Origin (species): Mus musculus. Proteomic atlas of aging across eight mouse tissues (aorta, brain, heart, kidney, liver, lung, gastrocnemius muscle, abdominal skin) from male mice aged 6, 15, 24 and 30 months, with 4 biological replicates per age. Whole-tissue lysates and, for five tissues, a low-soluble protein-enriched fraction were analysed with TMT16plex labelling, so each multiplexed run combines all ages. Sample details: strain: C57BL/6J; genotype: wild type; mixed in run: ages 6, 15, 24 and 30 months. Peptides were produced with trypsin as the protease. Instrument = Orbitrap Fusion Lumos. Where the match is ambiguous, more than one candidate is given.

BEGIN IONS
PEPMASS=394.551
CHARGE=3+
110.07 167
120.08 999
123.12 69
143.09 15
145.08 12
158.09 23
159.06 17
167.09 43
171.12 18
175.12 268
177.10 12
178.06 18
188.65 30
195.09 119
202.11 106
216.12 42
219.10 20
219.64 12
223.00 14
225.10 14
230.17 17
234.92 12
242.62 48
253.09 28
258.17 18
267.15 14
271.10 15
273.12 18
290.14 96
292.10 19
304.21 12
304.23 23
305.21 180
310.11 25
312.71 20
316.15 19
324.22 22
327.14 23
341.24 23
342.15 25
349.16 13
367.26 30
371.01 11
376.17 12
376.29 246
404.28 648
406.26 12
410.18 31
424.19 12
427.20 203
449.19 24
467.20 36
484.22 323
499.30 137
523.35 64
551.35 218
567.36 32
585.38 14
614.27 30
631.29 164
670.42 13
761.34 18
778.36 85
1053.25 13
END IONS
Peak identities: y1 +R at 175.12, y2 +D at 290.14, y3 +H at 427.20, y4 +G at 484.22, y4^2+ at 242.62, y5 +F at 631.29, y5^2+ at 316.15, y6 +F at 778.36, b1 +[TMTpro]-V at 404.28, b2 +F at 551.35, y1-NH3 at 158.09, y2-NH3 at 273.12, y3-NH3 at 410.18, y4-NH3 at 467.20, y5-NH3 at 614.27, y6-NH3 at 761.34, a1 at 376.29, a2 at 523.35, a3 at 670.42, internal-GH-CO at 167.09, internal-GH at 195.09, internal-HD-CO at 225.10, internal-HD at 253.09, internal-GHD at 310.11, internal-FGH at 342.15, imm(H) at 110.07, imm(F) at 120.08, intact tag at 305.21
Hits: {"[TMTpro]-VFFGHDR": "99%"}
Modifications: a TMTpro tag on the N-terminus | Chemical formula: C49[13C]7H81N13[15N]2O13 | Theoretical neutral mass: 1180.6314 Da | Matched intensity: 82% | Bond coverage: 6 of 6 | Precursor neutral mass: 1180.631 Da | Order not fixed by the main ion series: none